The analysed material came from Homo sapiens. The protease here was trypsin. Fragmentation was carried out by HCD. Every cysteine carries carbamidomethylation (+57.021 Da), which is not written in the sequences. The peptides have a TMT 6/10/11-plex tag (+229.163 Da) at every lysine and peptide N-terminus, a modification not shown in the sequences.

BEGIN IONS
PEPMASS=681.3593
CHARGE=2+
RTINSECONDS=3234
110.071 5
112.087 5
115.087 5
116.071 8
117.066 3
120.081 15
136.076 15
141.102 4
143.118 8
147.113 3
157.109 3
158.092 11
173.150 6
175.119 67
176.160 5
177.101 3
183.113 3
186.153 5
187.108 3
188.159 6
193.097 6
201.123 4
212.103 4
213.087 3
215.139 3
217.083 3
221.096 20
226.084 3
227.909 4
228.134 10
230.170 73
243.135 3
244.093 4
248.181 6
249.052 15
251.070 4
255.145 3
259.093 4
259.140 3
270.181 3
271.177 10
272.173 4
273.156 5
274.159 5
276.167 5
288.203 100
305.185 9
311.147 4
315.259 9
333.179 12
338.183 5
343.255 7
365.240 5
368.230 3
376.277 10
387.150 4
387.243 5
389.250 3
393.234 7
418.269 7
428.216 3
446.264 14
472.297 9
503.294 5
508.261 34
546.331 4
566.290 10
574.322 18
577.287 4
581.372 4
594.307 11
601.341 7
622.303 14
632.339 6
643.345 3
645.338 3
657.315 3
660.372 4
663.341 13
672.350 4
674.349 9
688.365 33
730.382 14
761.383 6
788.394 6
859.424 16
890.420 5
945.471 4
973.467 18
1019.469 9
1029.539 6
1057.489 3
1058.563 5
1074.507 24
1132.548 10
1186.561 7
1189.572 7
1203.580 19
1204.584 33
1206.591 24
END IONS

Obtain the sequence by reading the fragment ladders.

Since the precursor at m/z 681.3593 has charge 2+, its neutral mass is 1360.704 Da.

From a start of water plus a proton (19.018), the y ions read from the C-terminal end:
y1 175.119: +156.101 = R
y2 276.167: +101.048 = T
y3 389.250: +113.083 = L/I
y4 503.294: +114.044 = N
y5 632.339: +129.045 = E
y6 761.383: +129.044 = E
y7 890.420: +129.037 = E
y8 1019.469: +129.049 = E
Final y -> MH+: 342.24 = L/I with the terminal +229.16

b series | from N-terminus | start H+ (1.007):
b1 343.255: +342.248 = L/I with the terminal +229.16
b2 472.297: +129.042 = E
b3 601.341: +129.044 = E
b4 730.382: +129.041 = E
b5 859.424: +129.042 = E
b6 973.467: +114.043 = N
Taking water and the last b ion from MH+ leaves 370.23 = unidentified residues

The matched sequence, LEEEENLTR, has a theoretical mass of 1360.704 Da. Caveat: nothing in these steps tells L from I.

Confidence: 0.99
Identified fragments: 112.087 = Imm-R-NH3; 157.109 = y1-H2O; 158.092 = y1-NH3; 175.119 = y1; 230.170 = cleaved tag; 259.140 = y2-NH3; 276.167 = y2; 315.259 = a1; 343.255 = b1; 389.250 = y3; 472.297 = b2; 503.294 = y4; 601.341 = b3; 632.339 = y5; 672.350 = p-H2O++; 730.382 = b4; 761.383 = y6; 859.424 = b5; 890.420 = y7; 945.471 = a6; 973.467 = b6; 1019.469 = y8